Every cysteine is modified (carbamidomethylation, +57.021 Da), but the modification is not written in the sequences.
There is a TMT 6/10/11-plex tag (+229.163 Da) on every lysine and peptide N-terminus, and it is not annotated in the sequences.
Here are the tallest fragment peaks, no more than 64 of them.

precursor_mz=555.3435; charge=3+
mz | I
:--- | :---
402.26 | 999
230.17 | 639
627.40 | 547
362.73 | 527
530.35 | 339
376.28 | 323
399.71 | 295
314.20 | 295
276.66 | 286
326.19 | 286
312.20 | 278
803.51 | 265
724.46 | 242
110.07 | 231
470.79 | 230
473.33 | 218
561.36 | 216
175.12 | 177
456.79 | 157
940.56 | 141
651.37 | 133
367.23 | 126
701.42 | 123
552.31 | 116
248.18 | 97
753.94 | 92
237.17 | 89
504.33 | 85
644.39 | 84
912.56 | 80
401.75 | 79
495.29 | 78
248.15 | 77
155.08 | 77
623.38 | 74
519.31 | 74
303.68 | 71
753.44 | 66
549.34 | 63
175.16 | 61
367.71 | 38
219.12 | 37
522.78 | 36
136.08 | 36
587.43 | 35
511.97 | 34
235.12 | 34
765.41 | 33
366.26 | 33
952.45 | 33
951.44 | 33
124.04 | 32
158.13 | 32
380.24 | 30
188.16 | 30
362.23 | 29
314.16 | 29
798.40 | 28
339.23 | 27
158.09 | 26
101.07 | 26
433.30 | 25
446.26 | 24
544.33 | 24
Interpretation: KTDHPPGPK, almost certain, 99%
Mods: only the fixed ones; Theoretical neutral mass: 1663.0026 Da; Bonds covered: 7 of 8; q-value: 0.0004; Order not shown by the fragments: T2-D3
Assigned peaks: 376.28 y1 | 473.33 y2 | 237.17 y2++ | 530.35 y3 | 627.40 y4 | 314.20 y4++ | 724.46 y5 | 362.73 y5++ | 587.43 b1 | 803.51 b3 | 402.26 b3++ | 940.56 b4 | 470.79 b4++ | 519.31 b5++ | 912.56 a4 | 549.34 p-H2O+++ | 155.08 int PG | 235.12 int HP | 110.07 H immonium | 230.17 whole tag

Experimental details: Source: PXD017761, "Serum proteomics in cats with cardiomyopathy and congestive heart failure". Material from Felis catus was analysed. Serum proteins reduced (DTT), alkylated (IAA), acetone-precipitated, trypsin-digested, TMT sixplex labelled with pooled internal standard (126); nanoLC C18 120 min gradient on Q Exactive Plus, positive DDA Top8, HCD. The sample: material: serum. The proteins underwent trypsin digestion.